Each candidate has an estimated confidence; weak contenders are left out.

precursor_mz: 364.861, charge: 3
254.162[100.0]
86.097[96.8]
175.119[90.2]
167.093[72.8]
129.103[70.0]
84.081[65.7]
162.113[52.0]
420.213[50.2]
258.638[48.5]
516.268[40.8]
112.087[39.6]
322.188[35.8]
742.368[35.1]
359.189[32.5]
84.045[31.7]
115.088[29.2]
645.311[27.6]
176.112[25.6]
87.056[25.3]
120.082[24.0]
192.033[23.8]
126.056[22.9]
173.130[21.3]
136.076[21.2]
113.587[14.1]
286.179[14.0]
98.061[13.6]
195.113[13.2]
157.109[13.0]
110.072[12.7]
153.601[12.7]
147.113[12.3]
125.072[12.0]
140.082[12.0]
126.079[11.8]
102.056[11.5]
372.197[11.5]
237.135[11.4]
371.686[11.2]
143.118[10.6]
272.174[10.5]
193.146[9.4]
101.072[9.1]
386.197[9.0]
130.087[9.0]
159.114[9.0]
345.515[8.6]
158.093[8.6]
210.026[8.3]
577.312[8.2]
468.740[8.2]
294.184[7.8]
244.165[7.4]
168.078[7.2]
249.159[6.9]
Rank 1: RPPPEH(cam)FR, probability 90%
Mods: carbamidomethylation on H6
Calculated mass: 1091.5625 Da
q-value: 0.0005
Measured neutral mass: 1091.561 Da
Ions assigned: 254.162 b2 | 175.119 y1 | 420.213 y6(2+) | 258.638 y3(2+) | 516.268 y3 | 112.087 imm(R-17) | 322.188 y2 | 742.368 y5 | 359.189 parent-17(3+) | 84.045 imm(E-18) | 645.311 y4 | 176.112 b3(2+) | 120.082 imm(F) | 195.113 int PP | 157.109 y1-18 | 110.072 imm(H) | 102.056 imm(E) | 237.135 b2-17 | 371.686 y5(2+) | 386.197 b6(2+) | 158.093 y1-17 | 577.312 b5 | 468.740 y7(2+)

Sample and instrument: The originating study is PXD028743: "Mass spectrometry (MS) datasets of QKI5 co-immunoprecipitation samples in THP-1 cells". Derived from Homo sapiens. The sample: strain: THP-1; material: nuclear lysate; treatment: anti-QKI5 immunoprecipitation. Peptides were produced with trypsin as the protease. Acquisition: HCD on Q Exactive.